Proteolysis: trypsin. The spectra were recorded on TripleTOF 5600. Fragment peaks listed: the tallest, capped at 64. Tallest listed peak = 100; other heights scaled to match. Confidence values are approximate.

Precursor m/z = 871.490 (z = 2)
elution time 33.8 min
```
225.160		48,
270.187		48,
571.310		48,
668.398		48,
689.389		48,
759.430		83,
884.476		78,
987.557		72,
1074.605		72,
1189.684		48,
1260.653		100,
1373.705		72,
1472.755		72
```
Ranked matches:
1) VAVVLGESEVANGTAVVK (90%)
Calculated monoisotopic mass: 1740.9622 Da
Explained intensity: 54%
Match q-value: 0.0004
Protein: Histidine--tRNA ligase (hisS, P60908)
Precursor neutral mass: 1740.965 Da
Residues whose order the peaks leave open: V1-V4, G6-E7, A11-K18
Fragment matches: y13 = 1260.653, y8 = 759.430, b9 = 884.476, y10 = 987.557, y14 = 1373.705, b7 = 668.398